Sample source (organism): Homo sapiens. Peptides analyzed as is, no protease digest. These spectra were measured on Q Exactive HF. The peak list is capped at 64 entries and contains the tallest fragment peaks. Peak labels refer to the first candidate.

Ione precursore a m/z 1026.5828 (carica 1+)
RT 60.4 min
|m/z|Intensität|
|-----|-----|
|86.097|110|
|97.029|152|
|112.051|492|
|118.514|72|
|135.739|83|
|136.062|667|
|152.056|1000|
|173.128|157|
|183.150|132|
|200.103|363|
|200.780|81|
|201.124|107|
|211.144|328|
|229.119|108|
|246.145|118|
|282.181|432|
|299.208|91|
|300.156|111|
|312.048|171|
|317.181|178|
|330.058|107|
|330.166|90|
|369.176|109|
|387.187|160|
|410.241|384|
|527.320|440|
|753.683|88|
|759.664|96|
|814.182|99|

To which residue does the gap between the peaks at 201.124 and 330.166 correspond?
Between the peaks lies a gap of 129.042, matching glutamate (E), for which the residue mass is 129.043.

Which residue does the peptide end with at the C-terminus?
V = valine.

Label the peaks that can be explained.
  246.145 y2
  317.181 y3
  527.320 y5
  201.124 b2
  330.166 b3
  387.187 b4
  173.128 a2
  282.181 internal-PLA
  300.156 internal-LEG
  410.241 internal-PLAQ
  86.097 imm. L/I

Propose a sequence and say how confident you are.
SLEGIPLAQV (99%)

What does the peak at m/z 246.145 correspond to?
m/z 246.145 is due to y2, that is, the last 2 residues (QV), charge 1+.

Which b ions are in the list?
b2, b3 and b4.